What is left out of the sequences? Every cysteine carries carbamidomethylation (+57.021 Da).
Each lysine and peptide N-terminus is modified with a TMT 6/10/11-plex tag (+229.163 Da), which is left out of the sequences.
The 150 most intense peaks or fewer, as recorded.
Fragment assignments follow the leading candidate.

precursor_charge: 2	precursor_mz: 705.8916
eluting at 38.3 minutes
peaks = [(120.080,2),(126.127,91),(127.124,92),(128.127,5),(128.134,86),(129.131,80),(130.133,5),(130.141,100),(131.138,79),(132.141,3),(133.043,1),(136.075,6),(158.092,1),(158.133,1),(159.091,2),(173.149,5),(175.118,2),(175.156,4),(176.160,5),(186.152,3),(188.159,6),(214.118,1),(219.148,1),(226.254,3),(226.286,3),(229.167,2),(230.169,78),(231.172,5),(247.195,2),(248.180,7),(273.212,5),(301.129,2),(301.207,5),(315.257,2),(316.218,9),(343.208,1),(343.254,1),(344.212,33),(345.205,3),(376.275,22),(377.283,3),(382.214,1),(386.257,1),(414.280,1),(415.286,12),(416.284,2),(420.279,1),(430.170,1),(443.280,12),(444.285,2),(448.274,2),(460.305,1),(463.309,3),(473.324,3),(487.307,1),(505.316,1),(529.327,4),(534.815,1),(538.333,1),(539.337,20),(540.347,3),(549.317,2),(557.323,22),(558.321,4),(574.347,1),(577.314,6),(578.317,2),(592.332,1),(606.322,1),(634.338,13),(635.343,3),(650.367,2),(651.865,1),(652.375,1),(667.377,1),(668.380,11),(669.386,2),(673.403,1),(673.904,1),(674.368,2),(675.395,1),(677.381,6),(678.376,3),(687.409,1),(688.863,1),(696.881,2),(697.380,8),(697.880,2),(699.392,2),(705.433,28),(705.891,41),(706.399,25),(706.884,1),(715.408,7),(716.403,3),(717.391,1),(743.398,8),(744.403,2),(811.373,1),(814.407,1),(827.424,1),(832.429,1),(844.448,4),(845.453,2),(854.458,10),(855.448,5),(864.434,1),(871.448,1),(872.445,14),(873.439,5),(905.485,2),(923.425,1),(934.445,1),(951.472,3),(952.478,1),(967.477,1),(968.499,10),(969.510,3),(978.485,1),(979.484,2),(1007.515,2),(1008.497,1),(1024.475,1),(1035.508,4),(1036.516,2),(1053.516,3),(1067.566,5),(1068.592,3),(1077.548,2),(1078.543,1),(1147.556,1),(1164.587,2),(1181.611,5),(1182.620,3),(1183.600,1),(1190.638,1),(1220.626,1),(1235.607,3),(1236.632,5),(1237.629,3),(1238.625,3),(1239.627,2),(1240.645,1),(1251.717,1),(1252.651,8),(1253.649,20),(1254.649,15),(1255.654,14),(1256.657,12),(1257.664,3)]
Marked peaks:
reporter ion: 126.127
reporter ion: 127.124
reporter ion: 128.127
reporter ion: 128.134
reporter ion: 129.131
reporter ion: 130.133
reporter ion: 130.141
reporter ion: 131.138
reporter ion 13C: 132.141
imm(Y): 136.075
imm(W): 159.091
internal VN: 214.118
whole tag: 230.169
whole tag 13C: 231.172
internal NW: 301.129
a1: 316.218
b1: 344.212
y1: 376.275
a2: 415.286
internal NWE: 430.170
b2: 443.280
b2 13C: 444.285
a3: 529.327
y2: 539.337
b3: 557.323
y3-H2O: 650.367
y3: 668.380
y3 13C: 669.386
precursor-H2O(2+): 696.881
precursor-NH3(2+): 697.380
precursor-NH3(2+) 13C: 697.880
precursor(2+): 705.891
precursor(2+) 13C: 706.399
a4: 715.408
b4: 743.398
b4 13C: 744.403
a5: 844.448
a5 13C: 845.453
y4: 854.458
b5: 872.445
y5-NH3: 951.472
y5-NH3 13C: 952.478
y5: 968.499
y5 13C: 969.510
a6: 1007.515
b6: 1035.508
b6 13C: 1036.516
y6: 1067.566
Shortlist:
1) NVNWEYK | 0.99
Mods: only the fixed ones | Chemical formula: C60[13C]8H101N13[15N]2O17 | Precursor error: -1.6 ppm | Matched intensity: 75% | Backbone bonds with an ion: 6 of 6 | Protein's organism: Homo sapiens | Residues the ladder does not order: none

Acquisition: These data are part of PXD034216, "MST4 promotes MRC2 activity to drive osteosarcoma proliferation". The sample originates from Homo sapiens. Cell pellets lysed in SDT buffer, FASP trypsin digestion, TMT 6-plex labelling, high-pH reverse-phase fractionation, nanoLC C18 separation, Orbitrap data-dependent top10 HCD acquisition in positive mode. Conditions of this sample: strain: SaOS-2; material: osteosarcoma cells; tmt mix: MST4 overexpression and empty vector control, three replicates each. Peptides were generated by digestion with trypsin. Instrument and fragmentation method: Orbitrap Fusion, HCD.